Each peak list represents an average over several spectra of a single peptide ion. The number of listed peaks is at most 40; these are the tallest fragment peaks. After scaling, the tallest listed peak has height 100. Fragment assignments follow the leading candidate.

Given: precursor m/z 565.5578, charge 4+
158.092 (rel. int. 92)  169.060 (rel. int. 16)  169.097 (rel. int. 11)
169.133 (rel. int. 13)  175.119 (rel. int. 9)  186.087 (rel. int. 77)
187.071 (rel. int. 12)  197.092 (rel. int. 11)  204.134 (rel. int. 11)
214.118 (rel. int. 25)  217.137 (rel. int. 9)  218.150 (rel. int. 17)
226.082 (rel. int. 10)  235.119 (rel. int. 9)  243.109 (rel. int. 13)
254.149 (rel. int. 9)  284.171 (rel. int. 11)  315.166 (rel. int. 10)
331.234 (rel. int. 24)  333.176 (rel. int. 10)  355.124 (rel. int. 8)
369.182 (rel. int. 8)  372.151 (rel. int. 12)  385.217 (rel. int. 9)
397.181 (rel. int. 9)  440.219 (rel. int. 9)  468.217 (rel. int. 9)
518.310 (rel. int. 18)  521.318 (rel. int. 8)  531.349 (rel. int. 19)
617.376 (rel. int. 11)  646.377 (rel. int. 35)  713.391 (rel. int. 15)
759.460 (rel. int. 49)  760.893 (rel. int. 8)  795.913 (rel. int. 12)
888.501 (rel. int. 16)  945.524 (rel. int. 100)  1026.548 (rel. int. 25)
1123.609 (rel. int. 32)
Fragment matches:
| m/z | ion |
|---|---|
| 217.137 | y3-NH3++ |
| 235.119 | b2 |
| 518.310 | b5 |
| 521.318 | y4 |
| 617.376 | b6 |
| 760.893 | b17-H2O++ |
Interpretation: HPVIAVTGSSGAGTTTTSLAFRK
ID confidence: 60%
Runners-up: none of these (40%)

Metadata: Taxon: Escherichia coli. Fragmentation: HCD.